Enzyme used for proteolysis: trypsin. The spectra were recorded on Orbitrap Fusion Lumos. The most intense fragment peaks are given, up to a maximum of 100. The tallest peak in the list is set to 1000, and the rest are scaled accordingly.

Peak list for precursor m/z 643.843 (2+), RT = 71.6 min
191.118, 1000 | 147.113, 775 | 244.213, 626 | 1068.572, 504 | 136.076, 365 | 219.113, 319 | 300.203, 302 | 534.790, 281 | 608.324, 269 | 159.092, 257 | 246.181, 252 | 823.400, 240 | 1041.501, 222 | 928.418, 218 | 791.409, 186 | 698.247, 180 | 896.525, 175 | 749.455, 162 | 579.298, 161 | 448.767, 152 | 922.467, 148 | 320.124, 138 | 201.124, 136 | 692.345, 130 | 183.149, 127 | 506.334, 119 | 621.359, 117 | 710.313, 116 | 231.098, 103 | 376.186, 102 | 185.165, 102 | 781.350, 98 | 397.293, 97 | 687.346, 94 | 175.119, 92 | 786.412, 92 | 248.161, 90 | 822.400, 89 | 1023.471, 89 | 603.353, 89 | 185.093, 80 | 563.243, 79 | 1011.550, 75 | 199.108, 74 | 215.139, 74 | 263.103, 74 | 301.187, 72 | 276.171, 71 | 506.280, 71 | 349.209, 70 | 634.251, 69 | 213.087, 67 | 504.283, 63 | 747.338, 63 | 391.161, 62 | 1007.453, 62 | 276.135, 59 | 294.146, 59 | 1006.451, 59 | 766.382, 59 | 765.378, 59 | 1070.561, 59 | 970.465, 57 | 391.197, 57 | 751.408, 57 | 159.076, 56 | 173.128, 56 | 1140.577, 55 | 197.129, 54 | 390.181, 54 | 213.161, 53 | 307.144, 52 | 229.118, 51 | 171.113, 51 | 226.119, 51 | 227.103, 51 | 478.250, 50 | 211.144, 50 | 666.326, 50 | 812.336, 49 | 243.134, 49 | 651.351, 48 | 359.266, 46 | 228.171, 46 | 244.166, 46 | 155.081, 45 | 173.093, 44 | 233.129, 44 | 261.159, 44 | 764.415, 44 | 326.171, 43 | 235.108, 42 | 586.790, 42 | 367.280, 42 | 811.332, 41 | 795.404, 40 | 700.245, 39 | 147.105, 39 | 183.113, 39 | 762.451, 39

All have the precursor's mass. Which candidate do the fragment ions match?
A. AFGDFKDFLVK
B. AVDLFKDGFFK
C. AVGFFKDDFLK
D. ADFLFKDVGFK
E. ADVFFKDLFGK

The answer is A. b and y ions matched in the spectrum: 21 for A, 4 for B, 4 for C, 3 for D and 4 for E.

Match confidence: 0.99
Peak assignments:
147.113 y1
185.165 LV-CO internal
191.118 a2
213.161 LV internal
219.113 b2
228.171 y2-H2O
235.108 DF-CO internal
246.181 y2
261.159 FL internal
263.103 DF internal
276.135 b3
276.171 FK internal
320.124 FGD internal
359.266 y3
376.186 DFL internal
391.161 b4
391.197 DFK internal
448.767 y7^2+
504.283 KDFL internal
506.280 y8^2+
506.334 y4
534.790 y9^2+
603.353 y5-H2O
608.324 y10^2+
621.359 y5
666.326 b6
749.455 y6
781.350 b7
896.525 y7
928.418 b8
1011.550 y8
1041.501 b9
1068.572 y9
1140.577 b10
Apparently also in the isolation window: KWFTEVLSNGWTETTK (3+, m/z 642.99): y2 248.161, y3 349.209, y4 478.250, y5 579.298, b5 692.345, y6 765.378, b6 791.409, y7 822.400, y9 1023.471